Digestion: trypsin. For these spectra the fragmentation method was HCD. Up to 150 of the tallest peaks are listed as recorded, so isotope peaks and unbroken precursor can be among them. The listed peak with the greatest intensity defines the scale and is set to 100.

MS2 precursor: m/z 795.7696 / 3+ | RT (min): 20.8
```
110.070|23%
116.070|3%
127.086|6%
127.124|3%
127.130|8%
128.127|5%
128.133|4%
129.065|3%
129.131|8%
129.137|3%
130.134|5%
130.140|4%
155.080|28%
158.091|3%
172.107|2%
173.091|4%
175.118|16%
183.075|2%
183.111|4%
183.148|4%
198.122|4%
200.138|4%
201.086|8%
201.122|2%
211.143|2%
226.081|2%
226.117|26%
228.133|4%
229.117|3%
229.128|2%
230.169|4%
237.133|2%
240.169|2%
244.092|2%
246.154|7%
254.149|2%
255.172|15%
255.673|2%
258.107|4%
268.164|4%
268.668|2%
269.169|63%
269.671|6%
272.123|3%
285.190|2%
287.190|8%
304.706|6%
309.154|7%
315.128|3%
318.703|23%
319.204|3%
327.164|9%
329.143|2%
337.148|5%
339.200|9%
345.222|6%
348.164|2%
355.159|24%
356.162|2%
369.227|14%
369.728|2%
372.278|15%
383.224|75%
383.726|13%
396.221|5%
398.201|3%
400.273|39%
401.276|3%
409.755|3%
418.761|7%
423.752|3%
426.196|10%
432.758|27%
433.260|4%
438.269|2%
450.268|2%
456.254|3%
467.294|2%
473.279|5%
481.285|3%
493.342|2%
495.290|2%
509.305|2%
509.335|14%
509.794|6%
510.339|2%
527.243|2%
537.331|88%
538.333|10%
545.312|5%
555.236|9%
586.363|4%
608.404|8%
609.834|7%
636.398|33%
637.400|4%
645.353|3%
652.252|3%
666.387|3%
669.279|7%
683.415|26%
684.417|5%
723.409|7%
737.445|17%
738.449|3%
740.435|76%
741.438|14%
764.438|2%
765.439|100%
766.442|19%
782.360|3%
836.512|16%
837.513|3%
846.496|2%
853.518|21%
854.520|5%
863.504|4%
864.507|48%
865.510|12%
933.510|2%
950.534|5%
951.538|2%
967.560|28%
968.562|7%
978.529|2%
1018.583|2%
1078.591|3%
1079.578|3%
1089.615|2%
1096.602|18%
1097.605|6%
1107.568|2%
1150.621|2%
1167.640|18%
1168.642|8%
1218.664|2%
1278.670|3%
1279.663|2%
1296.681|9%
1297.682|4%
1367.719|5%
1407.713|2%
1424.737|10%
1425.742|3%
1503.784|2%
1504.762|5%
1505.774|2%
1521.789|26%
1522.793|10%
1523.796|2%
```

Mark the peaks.
m/z 110.070: imm(H)
m/z 127.086: int(PG-CO)
m/z 127.124: reporter
m/z 127.130: reporter
m/z 128.127: reporter
m/z 128.133: reporter
m/z 129.065: int(GA)
m/z 129.131: reporter
m/z 129.137: reporter
m/z 130.134: reporter
m/z 130.140: reporter
m/z 155.080: int(PG)
m/z 158.091: y1-NH3
m/z 173.091: int(AE-CO)
m/z 175.118: y1
m/z 183.075: int(AE-H2O)
m/z 183.148: int(PL-CO)
m/z 200.138: int(NL-CO)
m/z 201.086: int(AE)
m/z 201.122: int(VE-CO)
m/z 211.143: int(PL)
m/z 226.081: int(EN-H2O)
m/z 226.117: int(PGA)
m/z 228.133: int(NL)
m/z 229.117: int(VE)
m/z 229.128: y2-NH3
m/z 230.169: cleaved tag
m/z 237.133: int(HV)
m/z 244.092: int(EN)
m/z 246.154: y2
m/z 254.149: int(VPG)
m/z 258.107: int(GAE)
m/z 268.164: int(LGP)
m/z 269.169: b3(2+)
m/z 269.671: b3(2+) M+1
m/z 272.123: int(AEA)
m/z 287.190: b1
m/z 315.128: int(AEN)
m/z 318.703: b4(2+)
m/z 319.204: b4(2+) M+1
m/z 329.143: int(GAEA)
m/z 339.200: int(PLQ)
m/z 345.222: y3
m/z 355.159: int(PGAE)
m/z 356.162: int(PGAE) M+1
m/z 372.278: a2
m/z 383.224: b5(2+)
m/z 383.726: b5(2+) M+1
m/z 396.221: int(GPLQ)
m/z 400.273: b2
m/z 401.276: b2 M+1
m/z 423.752: b6-H2O(2+)
m/z 426.196: int(PGAEA)
m/z 432.758: b6(2+)
m/z 433.260: b6(2+) M+1
m/z 438.269: int(PLQV)
m/z 456.254: y4-NH3
m/z 473.279: y4
m/z 481.285: b7(2+)
m/z 509.305: int(PLQVA)
m/z 509.335: a3
m/z 509.794: b8(2+)
m/z 510.339: a3 M+1
m/z 537.331: b3
m/z 538.333: b3 M+1
m/z 545.312: b9(2+)
m/z 555.236: int(PGAEAE)
m/z 586.363: y5
m/z 608.404: a4
m/z 609.834: b10(2+)
m/z 636.398: b4
m/z 637.400: b4 M+1
m/z 645.353: b11(2+)
m/z 666.387: y6-NH3
m/z 683.415: y6
m/z 684.417: y6 M+1
m/z 723.409: y7-NH3
m/z 737.445: a5
m/z 738.449: a5 M+1
m/z 740.435: y7
m/z 741.438: y7 M+1
m/z 765.439: b5
m/z 766.442: b5 M+1
m/z 836.512: a6
m/z 837.513: a6 M+1
m/z 846.496: b6-H2O
m/z 853.518: y8
m/z 854.520: y8 M+1
m/z 864.507: b6
m/z 865.510: b6 M+1
m/z 950.534: y9-NH3
m/z 951.538: y9-NH3 M+1
m/z 967.560: y9
m/z 968.562: y9 M+1
m/z 1018.583: b8
m/z 1078.591: y10-H2O
m/z 1079.578: y10-NH3
m/z 1089.615: b9
m/z 1096.602: y10
m/z 1097.605: y10 M+1
m/z 1150.621: y11-NH3
m/z 1167.640: y11
m/z 1168.642: y11 M+1
m/z 1218.664: b10
m/z 1278.670: y12-H2O
m/z 1279.663: y12-H2O M+1
m/z 1296.681: y12
m/z 1297.682: y12 M+1
m/z 1367.719: y13
m/z 1407.713: y14-NH3
m/z 1424.737: y14
m/z 1425.742: y14 M+1
m/z 1503.784: y15-H2O
m/z 1504.762: y15-NH3
m/z 1505.774: y15-NH3 M+1
m/z 1521.789: y15
m/z 1522.793: y15 M+1
m/z 1523.796: y15 M+2

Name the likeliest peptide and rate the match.
[+229.1629]-GIHVEVPGAEAENLGPLQVAR
Probability: 99%

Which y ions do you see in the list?
y1, y2, y3, y4, y5, y6, y7, y8, y9, y10, y11, y12, y13, y14 and y15.

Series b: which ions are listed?
b1, b2, b3, b4, b5, b6, b7, b8, b9, b10 and b11.